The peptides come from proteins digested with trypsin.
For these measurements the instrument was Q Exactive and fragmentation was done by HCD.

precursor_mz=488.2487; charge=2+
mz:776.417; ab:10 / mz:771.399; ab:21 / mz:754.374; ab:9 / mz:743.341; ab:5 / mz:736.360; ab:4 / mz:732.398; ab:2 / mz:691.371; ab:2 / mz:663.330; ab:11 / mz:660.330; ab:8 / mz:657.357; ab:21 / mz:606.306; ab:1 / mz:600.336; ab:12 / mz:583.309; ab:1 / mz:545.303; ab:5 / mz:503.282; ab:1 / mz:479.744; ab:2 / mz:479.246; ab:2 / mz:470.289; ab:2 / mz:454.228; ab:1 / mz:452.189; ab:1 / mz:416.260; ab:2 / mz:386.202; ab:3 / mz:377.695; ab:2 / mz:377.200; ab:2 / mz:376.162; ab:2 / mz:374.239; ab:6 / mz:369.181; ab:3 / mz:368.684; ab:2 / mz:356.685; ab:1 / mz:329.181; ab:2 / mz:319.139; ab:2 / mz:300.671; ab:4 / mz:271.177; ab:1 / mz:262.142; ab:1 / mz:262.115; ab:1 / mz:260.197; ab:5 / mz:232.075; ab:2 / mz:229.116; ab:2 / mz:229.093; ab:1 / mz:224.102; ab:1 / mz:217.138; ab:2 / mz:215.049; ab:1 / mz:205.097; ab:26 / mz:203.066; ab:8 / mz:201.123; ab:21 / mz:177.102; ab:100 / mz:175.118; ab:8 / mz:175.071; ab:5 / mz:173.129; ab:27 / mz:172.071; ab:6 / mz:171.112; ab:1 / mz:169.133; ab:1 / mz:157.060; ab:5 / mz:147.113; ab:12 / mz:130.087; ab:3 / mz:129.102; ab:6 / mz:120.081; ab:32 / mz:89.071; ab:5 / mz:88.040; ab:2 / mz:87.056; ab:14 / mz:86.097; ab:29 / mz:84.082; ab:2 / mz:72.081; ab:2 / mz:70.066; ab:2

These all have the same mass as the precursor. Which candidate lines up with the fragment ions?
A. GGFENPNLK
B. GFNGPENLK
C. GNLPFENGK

GFNGPENLK (B).

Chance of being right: 0.99
Ion assignments: y1 at 147.113, y2 at 260.197, y3 at 374.239, y4 at 503.282, y5 at 600.336, y5^2+ at 300.671, y6 at 657.357, y6^2+ at 329.181, y7 at 771.399, y7^2+ at 386.202, b2 at 205.097, b3 at 319.139, b4 at 376.162, y1-18 at 129.102, y1-17 at 130.087, y5-17 at 583.309, y7-17 at 754.374, y7-18^2+ at 377.200, y7-17^2+ at 377.695, a2 at 177.102, precursor-18^2+ at 479.246, NG internal at 172.071, PENL internal at 454.228, immonium P at 70.066, immonium K-17 at 84.082, immonium L/I at 86.097, immonium N at 87.056, immonium F at 120.081, precursor-18^2+ 13C at 479.744